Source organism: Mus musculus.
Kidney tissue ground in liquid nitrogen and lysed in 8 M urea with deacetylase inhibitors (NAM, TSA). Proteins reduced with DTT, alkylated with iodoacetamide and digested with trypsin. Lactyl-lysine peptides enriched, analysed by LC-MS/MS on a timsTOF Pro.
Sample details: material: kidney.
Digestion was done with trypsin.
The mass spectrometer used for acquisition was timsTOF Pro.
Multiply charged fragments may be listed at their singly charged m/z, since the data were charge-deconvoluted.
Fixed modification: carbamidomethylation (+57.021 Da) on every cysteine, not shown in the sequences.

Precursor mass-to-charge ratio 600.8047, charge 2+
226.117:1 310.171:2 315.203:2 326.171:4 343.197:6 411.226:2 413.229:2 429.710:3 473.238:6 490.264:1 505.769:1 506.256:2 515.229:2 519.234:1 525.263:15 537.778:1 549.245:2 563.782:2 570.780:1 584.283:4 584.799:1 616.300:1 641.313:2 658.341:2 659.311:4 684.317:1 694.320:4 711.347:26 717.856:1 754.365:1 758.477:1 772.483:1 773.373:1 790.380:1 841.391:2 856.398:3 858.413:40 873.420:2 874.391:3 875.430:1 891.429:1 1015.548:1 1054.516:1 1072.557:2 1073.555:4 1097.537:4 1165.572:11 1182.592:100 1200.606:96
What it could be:
#1 QK(+86.04)FWNTYK - 90%
Formula: C58H81N13O15 | Calculated monoisotopic mass: 1199.5975 Da | Precursor mass error: -2.2 ppm | Explained intensity: 60% | Bond coverage: 7 of 7 | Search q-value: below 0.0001 | Protein: Mpv17-like protein (Mpv17l, Q99MS3) | Residues: 120-127 | Observed mass: 1199.595 Da | Stretches of unproven order: none
Explained peaks:
| m/z | ion |
|---|---|
| 310.171 | y2 |
| 315.203 | a2 |
| 326.171 | b2-NH3 |
| 343.197 | b2 |
| 411.226 | y3 |
| 429.710 | y6 2+ |
| 473.238 | b3-NH3 |
| 490.264 | b3 |
| 519.234 | b7-NH3 2+ |
| 525.263 | y4 |
| 549.245 | int(FWNT) |
| 658.341 | b4-H2O |
| 659.311 | b4-NH3 |
| 694.320 | y5-NH3 |
| 711.347 | y5 |
| 773.373 | b5-NH3 |
| 790.380 | b5 |
| 841.391 | y6-NH3 |
| 858.413 | y6 |
| 873.420 | b6-H2O |
| 891.429 | b6 |
| 1054.516 | b7 |
| 1072.557 | y7 |
| 1200.606 | parent |